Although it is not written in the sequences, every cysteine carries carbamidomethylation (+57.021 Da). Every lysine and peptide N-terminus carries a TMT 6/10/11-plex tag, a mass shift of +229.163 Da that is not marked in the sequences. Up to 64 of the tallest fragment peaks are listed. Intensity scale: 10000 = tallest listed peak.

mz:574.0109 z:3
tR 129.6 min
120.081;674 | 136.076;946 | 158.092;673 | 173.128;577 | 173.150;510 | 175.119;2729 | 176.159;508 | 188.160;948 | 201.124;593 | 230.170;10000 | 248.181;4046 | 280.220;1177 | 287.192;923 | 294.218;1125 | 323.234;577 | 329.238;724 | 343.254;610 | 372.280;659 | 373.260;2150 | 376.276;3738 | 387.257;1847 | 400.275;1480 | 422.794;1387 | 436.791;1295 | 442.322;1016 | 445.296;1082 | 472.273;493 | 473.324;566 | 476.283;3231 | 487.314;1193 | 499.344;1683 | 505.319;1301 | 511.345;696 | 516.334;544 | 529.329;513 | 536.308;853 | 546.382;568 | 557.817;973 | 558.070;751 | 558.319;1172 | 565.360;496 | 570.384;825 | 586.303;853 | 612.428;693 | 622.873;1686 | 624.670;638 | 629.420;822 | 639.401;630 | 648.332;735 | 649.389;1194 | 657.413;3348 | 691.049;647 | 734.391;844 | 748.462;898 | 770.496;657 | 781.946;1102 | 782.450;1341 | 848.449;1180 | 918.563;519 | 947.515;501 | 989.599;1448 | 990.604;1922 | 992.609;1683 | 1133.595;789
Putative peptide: KWVTVGDTSLR
Reliability: secure, 99%
Chemical formula: C72[13C]8H132N18[15N]2O21 | Calculated mass: 1719.0085 Da | Precursor error: +1.4 ppm | Bond coverage: 8 of 10 | Stretches of unproven order: T8-L10
Fragment assignments: 175.119 is y1, 476.283 is y4, 648.332 is y6, 848.449 is y8, 947.515 is y9, 1133.595 is y10, 294.218 is b1++, 387.257 is b2++, 436.791 is b3++, 487.314 is b4++, 565.360 is b6++, 622.873 is b7++, 158.092 is y1-NH3, 230.170 is cleaved tag

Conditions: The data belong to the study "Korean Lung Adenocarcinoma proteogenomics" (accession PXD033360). The sample under study is from Homo sapiens. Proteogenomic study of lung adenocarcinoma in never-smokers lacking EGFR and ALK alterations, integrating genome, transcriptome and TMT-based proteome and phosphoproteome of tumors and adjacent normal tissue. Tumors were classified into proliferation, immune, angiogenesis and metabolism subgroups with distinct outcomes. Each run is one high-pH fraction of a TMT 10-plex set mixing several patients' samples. Sample conditions: material: lung tissue; clinical group: never-smoker lung adenocarcinoma without EGFR or ALK alteration; extract: tryptic peptides, high-pH reversed-phase fraction, global proteome; fraction: 1. The proteins were cleaved with trypsin. Note that the data were acquired on Q Exactive with HCD fragmentation.